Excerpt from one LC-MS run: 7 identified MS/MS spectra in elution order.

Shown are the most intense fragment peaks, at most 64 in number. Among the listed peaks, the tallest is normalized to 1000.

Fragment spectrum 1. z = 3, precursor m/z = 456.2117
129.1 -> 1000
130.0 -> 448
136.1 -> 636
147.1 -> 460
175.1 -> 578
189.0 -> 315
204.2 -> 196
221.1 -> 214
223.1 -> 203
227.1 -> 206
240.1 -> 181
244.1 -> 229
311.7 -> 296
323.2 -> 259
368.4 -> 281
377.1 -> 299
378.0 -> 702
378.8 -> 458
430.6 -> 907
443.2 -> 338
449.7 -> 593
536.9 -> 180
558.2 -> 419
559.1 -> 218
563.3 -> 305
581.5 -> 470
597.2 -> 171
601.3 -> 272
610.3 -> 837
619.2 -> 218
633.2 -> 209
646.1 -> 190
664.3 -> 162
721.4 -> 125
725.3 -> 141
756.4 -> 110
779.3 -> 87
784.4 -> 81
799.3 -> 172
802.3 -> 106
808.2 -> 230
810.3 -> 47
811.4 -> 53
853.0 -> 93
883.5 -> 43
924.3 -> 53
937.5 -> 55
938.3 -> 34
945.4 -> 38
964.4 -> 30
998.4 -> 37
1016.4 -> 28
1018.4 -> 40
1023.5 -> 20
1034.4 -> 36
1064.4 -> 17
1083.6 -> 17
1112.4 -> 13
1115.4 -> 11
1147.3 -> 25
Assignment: KGFPESYDMHR [99%]
Matched intensity: 20%
Fragment matches:
129.1 -> 1000 none
130.0 -> 448 none
136.1 -> 636 imm. Y
147.1 -> 460 none
175.1 -> 578 y1+
189.0 -> 315 none
204.2 -> 196 none
221.1 -> 214 none
223.1 -> 203 none
227.1 -> 206 none
240.1 -> 181 none
244.1 -> 229 none
311.7 -> 296 none
323.2 -> 259 none
368.4 -> 281 none
377.1 -> 299 none
378.0 -> 702 none
378.8 -> 458 none
430.6 -> 907 none
443.2 -> 338 y3+
449.7 -> 593 none
536.9 -> 180 none
558.2 -> 419 y4+
559.1 -> 218 none
563.3 -> 305 none
581.5 -> 470 none
597.2 -> 171 b10++
601.3 -> 272 none
610.3 -> 837 none
619.2 -> 218 none
633.2 -> 209 none
646.1 -> 190 b6+
664.3 -> 162 none
721.4 -> 125 none
725.3 -> 141 none
756.4 -> 110 none
779.3 -> 87 none
784.4 -> 81 none
799.3 -> 172 none
802.3 -> 106 none
808.2 -> 230 y6+
810.3 -> 47 none
811.4 -> 53 none
853.0 -> 93 none
883.5 -> 43 none
924.3 -> 53 b8+
937.5 -> 55 y7+
938.3 -> 34 y7+ M+1
945.4 -> 38 none
964.4 -> 30 none
998.4 -> 37 none
1016.4 -> 28 y8-H2O+
1018.4 -> 40 none
1023.5 -> 20 none
1034.4 -> 36 y8+
1064.4 -> 17 none
1083.6 -> 17 none
1112.4 -> 13 none
1115.4 -> 11 none
1147.3 -> 25 none

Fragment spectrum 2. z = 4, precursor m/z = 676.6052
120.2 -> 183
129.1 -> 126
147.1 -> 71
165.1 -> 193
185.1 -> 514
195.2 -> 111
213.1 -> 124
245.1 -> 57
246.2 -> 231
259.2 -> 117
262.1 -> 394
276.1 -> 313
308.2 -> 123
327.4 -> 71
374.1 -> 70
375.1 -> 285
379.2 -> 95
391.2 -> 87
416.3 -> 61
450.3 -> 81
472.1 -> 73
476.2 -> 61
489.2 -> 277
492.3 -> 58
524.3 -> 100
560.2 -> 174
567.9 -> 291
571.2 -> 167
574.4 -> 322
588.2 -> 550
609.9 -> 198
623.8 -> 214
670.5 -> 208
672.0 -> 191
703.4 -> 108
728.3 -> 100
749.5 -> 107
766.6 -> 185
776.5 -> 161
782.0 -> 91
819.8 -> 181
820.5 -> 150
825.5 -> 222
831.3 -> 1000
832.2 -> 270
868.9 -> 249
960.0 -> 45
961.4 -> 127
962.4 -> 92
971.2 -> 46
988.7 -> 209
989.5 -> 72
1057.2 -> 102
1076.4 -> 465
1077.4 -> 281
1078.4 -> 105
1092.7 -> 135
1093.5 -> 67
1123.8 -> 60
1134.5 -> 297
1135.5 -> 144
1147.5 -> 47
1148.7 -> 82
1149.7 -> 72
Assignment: VIGHLAHGNLEYKHPYLEDRDVK [99%]
Matched intensity: 40%
Fragment matches:
120.2 -> 183 none
129.1 -> 126 y1-H2O+
147.1 -> 71 y1+
165.1 -> 193 none
185.1 -> 514 a2+
195.2 -> 111 b2-H2O+
213.1 -> 124 b2+
245.1 -> 57 none
246.2 -> 231 y2+
259.2 -> 117 y4++
262.1 -> 394 none
276.1 -> 313 none
308.2 -> 123 none
327.4 -> 71 none
374.1 -> 70 none
375.1 -> 285 none
379.2 -> 95 none
391.2 -> 87 none
416.3 -> 61 none
450.3 -> 81 b9++
472.1 -> 73 none
476.2 -> 61 none
489.2 -> 277 none
492.3 -> 58 a5+
524.3 -> 100 none
560.2 -> 174 none
567.9 -> 291 y9++
571.2 -> 167 b11++
574.4 -> 322 none
588.2 -> 550 none
609.9 -> 198 none
623.8 -> 214 none
670.5 -> 208 none
672.0 -> 191 none
703.4 -> 108 none
728.3 -> 100 b7+
749.5 -> 107 none
766.6 -> 185 y19+++
776.5 -> 161 b14-H2O++
782.0 -> 91 y12++ or b20+++
819.8 -> 181 none
820.5 -> 150 none
825.5 -> 222 none
831.3 -> 1000 y21+++
832.2 -> 270 none
868.9 -> 249 y22+++
960.0 -> 45 y15++
961.4 -> 127 none
962.4 -> 92 none
971.2 -> 46 none
988.7 -> 209 y16++
989.5 -> 72 none
1057.2 -> 102 y17++
1076.4 -> 465 none
1077.4 -> 281 none
1078.4 -> 105 none
1092.7 -> 135 y18++
1093.5 -> 67 none
1123.8 -> 60 none
1134.5 -> 297 y9+
1135.5 -> 144 y9+ M+1
1147.5 -> 47 none
1148.7 -> 82 none
1149.7 -> 72 none

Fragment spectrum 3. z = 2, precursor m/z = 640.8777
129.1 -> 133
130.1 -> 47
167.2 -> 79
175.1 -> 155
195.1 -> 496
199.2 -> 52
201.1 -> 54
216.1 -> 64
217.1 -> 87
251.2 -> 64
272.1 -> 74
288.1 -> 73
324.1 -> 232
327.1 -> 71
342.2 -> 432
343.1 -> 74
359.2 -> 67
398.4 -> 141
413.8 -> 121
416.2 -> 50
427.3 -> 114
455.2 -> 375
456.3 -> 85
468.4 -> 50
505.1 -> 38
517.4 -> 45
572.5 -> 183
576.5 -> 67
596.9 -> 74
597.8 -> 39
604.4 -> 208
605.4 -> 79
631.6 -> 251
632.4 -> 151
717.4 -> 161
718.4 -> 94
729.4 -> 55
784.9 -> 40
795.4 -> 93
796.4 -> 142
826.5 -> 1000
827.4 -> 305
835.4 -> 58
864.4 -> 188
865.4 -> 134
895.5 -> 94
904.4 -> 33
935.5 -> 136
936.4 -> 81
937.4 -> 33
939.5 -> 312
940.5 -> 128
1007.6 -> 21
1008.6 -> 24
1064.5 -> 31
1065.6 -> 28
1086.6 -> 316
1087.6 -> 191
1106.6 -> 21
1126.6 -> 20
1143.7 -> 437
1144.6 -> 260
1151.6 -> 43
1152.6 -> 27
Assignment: HGFLPLKEIAR [99%]
Matched intensity: 62%
Fragment matches:
129.1 -> 133 none
130.1 -> 47 none
167.2 -> 79 a2+
175.1 -> 155 y1+
195.1 -> 496 b2+
199.2 -> 52 none
201.1 -> 54 none
216.1 -> 64 none
217.1 -> 87 none
251.2 -> 64 none
272.1 -> 74 none
288.1 -> 73 none
324.1 -> 232 b3-H2O+
327.1 -> 71 none
342.2 -> 432 b3+
343.1 -> 74 none
359.2 -> 67 y3+
398.4 -> 141 none
413.8 -> 121 y7++
416.2 -> 50 none
427.3 -> 114 a4+
455.2 -> 375 b4+
456.3 -> 85 b4+ M+1
468.4 -> 50 none
505.1 -> 38 none
517.4 -> 45 none
572.5 -> 183 y10++
576.5 -> 67 none
596.9 -> 74 none
597.8 -> 39 none
604.4 -> 208 none
605.4 -> 79 none
631.6 -> 251 none
632.4 -> 151 none
717.4 -> 161 none
718.4 -> 94 none
729.4 -> 55 y6+
784.9 -> 40 none
795.4 -> 93 none
796.4 -> 142 none
826.5 -> 1000 y7+
827.4 -> 305 y7+ M+1
835.4 -> 58 none
864.4 -> 188 none
865.4 -> 134 none
895.5 -> 94 none
904.4 -> 33 b8-H2O+
935.5 -> 136 none
936.4 -> 81 none
937.4 -> 33 none
939.5 -> 312 y8+
940.5 -> 128 y8+ M+1
1007.6 -> 21 a9+
1008.6 -> 24 none
1064.5 -> 31 none
1065.6 -> 28 none
1086.6 -> 316 y9+
1087.6 -> 191 y9+ M+1
1106.6 -> 21 b10+
1126.6 -> 20 y10-NH3+
1143.7 -> 437 y10+
1144.6 -> 260 y10+ M+1
1151.6 -> 43 none
1152.6 -> 27 none

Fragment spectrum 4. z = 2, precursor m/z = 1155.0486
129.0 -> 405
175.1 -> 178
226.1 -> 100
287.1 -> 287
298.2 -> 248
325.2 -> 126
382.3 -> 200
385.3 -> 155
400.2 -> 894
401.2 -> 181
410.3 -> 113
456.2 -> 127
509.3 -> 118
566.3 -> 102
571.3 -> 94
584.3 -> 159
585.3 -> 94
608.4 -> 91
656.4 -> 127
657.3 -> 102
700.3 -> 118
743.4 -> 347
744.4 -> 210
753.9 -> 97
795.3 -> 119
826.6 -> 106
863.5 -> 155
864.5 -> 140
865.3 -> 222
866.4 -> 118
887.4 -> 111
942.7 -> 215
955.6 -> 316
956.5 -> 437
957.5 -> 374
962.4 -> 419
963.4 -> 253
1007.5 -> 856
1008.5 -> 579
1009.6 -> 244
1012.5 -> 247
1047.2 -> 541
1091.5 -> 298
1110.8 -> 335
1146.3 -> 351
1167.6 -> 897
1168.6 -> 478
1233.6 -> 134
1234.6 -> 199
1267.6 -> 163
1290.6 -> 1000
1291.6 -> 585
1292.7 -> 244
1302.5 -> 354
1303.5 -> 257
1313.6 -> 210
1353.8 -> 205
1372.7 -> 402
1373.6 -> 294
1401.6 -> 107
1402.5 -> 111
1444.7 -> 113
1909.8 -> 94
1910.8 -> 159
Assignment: TGKLPSPQVVGAESEEEDASHAA [99%]
Matched intensity: 36%
Fragment matches:
129.0 -> 405 none
175.1 -> 178 none
226.1 -> 100 none
287.1 -> 287 b3+
298.2 -> 248 y3+
325.2 -> 126 none
382.3 -> 200 b4-H2O+
385.3 -> 155 y4+
400.2 -> 894 b4+
401.2 -> 181 b4+ M+1
410.3 -> 113 none
456.2 -> 127 y5+
509.3 -> 118 none
566.3 -> 102 b6-H2O+
571.3 -> 94 y6+
584.3 -> 159 b6+
585.3 -> 94 none
608.4 -> 91 none
656.4 -> 127 none
657.3 -> 102 none
700.3 -> 118 y7+
743.4 -> 347 none
744.4 -> 210 none
753.9 -> 97 none
795.3 -> 119 none
826.6 -> 106 none
863.5 -> 155 y17++
864.5 -> 140 none
865.3 -> 222 none
866.4 -> 118 none
887.4 -> 111 none
942.7 -> 215 none
955.6 -> 316 y19++
956.5 -> 437 none
957.5 -> 374 none
962.4 -> 419 none
963.4 -> 253 none
1007.5 -> 856 b10+
1008.5 -> 579 b10+ M+1
1009.6 -> 244 none
1012.5 -> 247 none
1047.2 -> 541 none
1091.5 -> 298 none
1110.8 -> 335 b22++
1146.3 -> 351 parent-H2O++
1167.6 -> 897 none
1168.6 -> 478 none
1233.6 -> 134 none
1234.6 -> 199 none
1267.6 -> 163 none
1290.6 -> 1000 none
1291.6 -> 585 none
1292.7 -> 244 none
1302.5 -> 354 y13+
1303.5 -> 257 y13+ M+1
1313.6 -> 210 none
1353.8 -> 205 none
1372.7 -> 402 none
1373.6 -> 294 none
1401.6 -> 107 y14+
1402.5 -> 111 y14+ M+1
1444.7 -> 113 none
1909.8 -> 94 y19+
1910.8 -> 159 none

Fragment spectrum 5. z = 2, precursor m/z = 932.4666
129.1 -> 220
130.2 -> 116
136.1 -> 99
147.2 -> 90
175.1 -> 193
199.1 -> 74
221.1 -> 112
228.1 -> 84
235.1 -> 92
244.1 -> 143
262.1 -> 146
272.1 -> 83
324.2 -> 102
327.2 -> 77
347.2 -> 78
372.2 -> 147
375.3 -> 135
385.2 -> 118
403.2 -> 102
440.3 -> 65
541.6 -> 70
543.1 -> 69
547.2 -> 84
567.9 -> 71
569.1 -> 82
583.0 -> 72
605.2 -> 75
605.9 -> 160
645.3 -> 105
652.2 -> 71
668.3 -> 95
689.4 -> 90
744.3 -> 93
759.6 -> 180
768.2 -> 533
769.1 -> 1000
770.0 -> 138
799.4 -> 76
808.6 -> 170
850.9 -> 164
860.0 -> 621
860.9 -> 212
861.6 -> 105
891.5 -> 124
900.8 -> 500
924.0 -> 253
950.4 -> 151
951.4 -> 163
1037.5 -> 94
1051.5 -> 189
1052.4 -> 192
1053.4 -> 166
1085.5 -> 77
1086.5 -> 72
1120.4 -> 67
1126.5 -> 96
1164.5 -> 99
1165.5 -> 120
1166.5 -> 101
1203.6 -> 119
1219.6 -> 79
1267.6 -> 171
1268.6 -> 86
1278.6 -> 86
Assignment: TFGAEDSHKFVNGVLDK [90%]
Matched intensity: 16%
Fragment matches:
129.1 -> 220 y1-H2O+
130.2 -> 116 none
136.1 -> 99 none
147.2 -> 90 y1+
175.1 -> 193 none
199.1 -> 74 none
221.1 -> 112 a2+
228.1 -> 84 none
235.1 -> 92 none
244.1 -> 143 y2-H2O+
262.1 -> 146 y2+
272.1 -> 83 none
324.2 -> 102 none
327.2 -> 77 none
347.2 -> 78 none
372.2 -> 147 none
375.3 -> 135 y3+
385.2 -> 118 none
403.2 -> 102 none
440.3 -> 65 none
541.6 -> 70 none
543.1 -> 69 none
547.2 -> 84 none
567.9 -> 71 none
569.1 -> 82 none
583.0 -> 72 none
605.2 -> 75 none
605.9 -> 160 none
645.3 -> 105 y6+
652.2 -> 71 none
668.3 -> 95 none
689.4 -> 90 none
744.3 -> 93 y7+
759.6 -> 180 none
768.2 -> 533 none
769.1 -> 1000 none
770.0 -> 138 none
799.4 -> 76 y15-H2O++
808.6 -> 170 y15++
850.9 -> 164 none
860.0 -> 621 none
860.9 -> 212 none
861.6 -> 105 none
891.5 -> 124 y8+
900.8 -> 500 none
924.0 -> 253 none
950.4 -> 151 none
951.4 -> 163 none
1037.5 -> 94 none
1051.5 -> 189 none
1052.4 -> 192 none
1053.4 -> 166 none
1085.5 -> 77 none
1086.5 -> 72 none
1120.4 -> 67 b10+
1126.5 -> 96 none
1164.5 -> 99 none
1165.5 -> 120 none
1166.5 -> 101 none
1203.6 -> 119 none
1219.6 -> 79 b11+
1267.6 -> 171 none
1268.6 -> 86 none
1278.6 -> 86 none

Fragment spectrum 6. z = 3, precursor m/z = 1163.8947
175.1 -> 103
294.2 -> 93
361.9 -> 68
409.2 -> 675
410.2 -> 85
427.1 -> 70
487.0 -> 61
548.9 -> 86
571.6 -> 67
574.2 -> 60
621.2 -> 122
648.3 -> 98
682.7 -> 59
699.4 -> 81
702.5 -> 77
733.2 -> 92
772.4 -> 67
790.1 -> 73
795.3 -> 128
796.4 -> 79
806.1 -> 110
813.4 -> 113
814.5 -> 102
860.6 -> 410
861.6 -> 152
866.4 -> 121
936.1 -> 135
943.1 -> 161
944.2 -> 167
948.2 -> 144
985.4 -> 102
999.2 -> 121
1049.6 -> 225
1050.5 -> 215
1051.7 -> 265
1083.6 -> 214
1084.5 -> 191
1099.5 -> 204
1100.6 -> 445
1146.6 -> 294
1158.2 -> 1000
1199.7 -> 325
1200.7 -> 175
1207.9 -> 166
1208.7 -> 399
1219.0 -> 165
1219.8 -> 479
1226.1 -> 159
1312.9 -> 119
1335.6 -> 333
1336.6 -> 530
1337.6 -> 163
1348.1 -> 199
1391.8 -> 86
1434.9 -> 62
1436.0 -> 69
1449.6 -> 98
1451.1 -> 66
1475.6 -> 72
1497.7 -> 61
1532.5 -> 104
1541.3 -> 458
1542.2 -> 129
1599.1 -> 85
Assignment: RHDPDEADRALQSHLNSVSATWHAFGQTTNK [90%]
Matched intensity: 46%
Fragment matches:
175.1 -> 103 none
294.2 -> 93 b2+
361.9 -> 68 none
409.2 -> 675 b3+
410.2 -> 85 b3+ M+1
427.1 -> 70 none
487.0 -> 61 none
548.9 -> 86 none
571.6 -> 67 none
574.2 -> 60 y5-NH3+
621.2 -> 122 b5+
648.3 -> 98 y6+
682.7 -> 59 none
699.4 -> 81 none
702.5 -> 77 none
733.2 -> 92 b6-NH3+
772.4 -> 67 none
790.1 -> 73 none
795.3 -> 128 y7+
796.4 -> 79 y7+ M+1
806.1 -> 110 none
813.4 -> 113 none
814.5 -> 102 none
860.6 -> 410 none
861.6 -> 152 none
866.4 -> 121 y8+
936.1 -> 135 b8+
943.1 -> 161 none
944.2 -> 167 none
948.2 -> 144 b25+++
985.4 -> 102 y9-H2O+
999.2 -> 121 none
1049.6 -> 225 none
1050.5 -> 215 none
1051.7 -> 265 none
1083.6 -> 214 none
1084.5 -> 191 none
1099.5 -> 204 none
1100.6 -> 445 b20++
1146.6 -> 294 b10-NH3+
1158.2 -> 1000 parent-H2O+++
1199.7 -> 325 y22++
1200.7 -> 175 none
1207.9 -> 166 none
1208.7 -> 399 none
1219.0 -> 165 none
1219.8 -> 479 none
1226.1 -> 159 none
1312.9 -> 119 b23++
1335.6 -> 333 y24++
1336.6 -> 530 none
1337.6 -> 163 none
1348.1 -> 199 b24++
1391.8 -> 86 none
1434.9 -> 62 none
1436.0 -> 69 none
1449.6 -> 98 none
1451.1 -> 66 none
1475.6 -> 72 none
1497.7 -> 61 none
1532.5 -> 104 y28-H2O++
1541.3 -> 458 y28++
1542.2 -> 129 none
1599.1 -> 85 y29++

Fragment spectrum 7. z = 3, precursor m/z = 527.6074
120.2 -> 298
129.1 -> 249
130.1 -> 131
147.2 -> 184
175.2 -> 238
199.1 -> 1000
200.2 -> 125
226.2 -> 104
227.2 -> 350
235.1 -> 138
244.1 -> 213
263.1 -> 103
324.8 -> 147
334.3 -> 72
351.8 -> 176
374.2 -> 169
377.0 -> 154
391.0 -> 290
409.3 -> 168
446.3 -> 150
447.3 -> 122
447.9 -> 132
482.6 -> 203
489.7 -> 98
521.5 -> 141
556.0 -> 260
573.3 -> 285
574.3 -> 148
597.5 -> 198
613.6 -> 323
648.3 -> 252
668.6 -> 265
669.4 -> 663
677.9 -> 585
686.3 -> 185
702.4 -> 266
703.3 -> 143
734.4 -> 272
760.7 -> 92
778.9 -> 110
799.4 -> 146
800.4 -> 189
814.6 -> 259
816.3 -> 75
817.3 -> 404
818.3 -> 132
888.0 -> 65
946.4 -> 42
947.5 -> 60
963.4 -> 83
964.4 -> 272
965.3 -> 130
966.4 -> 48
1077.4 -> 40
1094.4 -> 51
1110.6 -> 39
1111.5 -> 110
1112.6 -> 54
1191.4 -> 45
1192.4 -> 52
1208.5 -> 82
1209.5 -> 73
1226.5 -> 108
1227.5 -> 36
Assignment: VAYGPETQTEFIPK isolated at M+1 [90%]; or EIIDFYINQGVNR [10%]
Matched intensity: 22%
Fragment matches (best match):
120.2 -> 298 imm. F
129.1 -> 249 y1-H2O+
130.1 -> 131 none
147.2 -> 184 y1+
175.2 -> 238 none
199.1 -> 1000 none
200.2 -> 125 none
226.2 -> 104 y2-H2O+
227.2 -> 350 y2-NH3+
235.1 -> 138 none
244.1 -> 213 y2+
263.1 -> 103 none
324.8 -> 147 none
334.3 -> 72 b3+
351.8 -> 176 none
374.2 -> 169 none
377.0 -> 154 none
391.0 -> 290 b4+
409.3 -> 168 none
446.3 -> 150 none
447.3 -> 122 none
447.9 -> 132 none
482.6 -> 203 y8++
489.7 -> 98 none
521.5 -> 141 parent-H2O+++
556.0 -> 260 none
573.3 -> 285 none
574.3 -> 148 none
597.5 -> 198 none
613.6 -> 323 none
648.3 -> 252 none
668.6 -> 265 none
669.4 -> 663 none
677.9 -> 585 none
686.3 -> 185 none
702.4 -> 266 none
703.3 -> 143 none
734.4 -> 272 y6+
760.7 -> 92 none
778.9 -> 110 none
799.4 -> 146 none
800.4 -> 189 none
814.6 -> 259 none
816.3 -> 75 none
817.3 -> 404 none
818.3 -> 132 none
888.0 -> 65 none
946.4 -> 42 y8-NH3+
947.5 -> 60 b9+
963.4 -> 83 y8+
964.4 -> 272 none
965.3 -> 130 none
966.4 -> 48 none
1077.4 -> 40 none
1094.4 -> 51 none
1110.6 -> 39 none
1111.5 -> 110 none
1112.6 -> 54 none
1191.4 -> 45 none
1192.4 -> 52 none
1208.5 -> 82 none
1209.5 -> 73 none
1226.5 -> 108 none
1227.5 -> 36 none

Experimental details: Digestion protease: trypsin. Instrument: Orbitrap Fusion (fragmentation by HCD). Fragment m/z values are accurate only to about 0.5.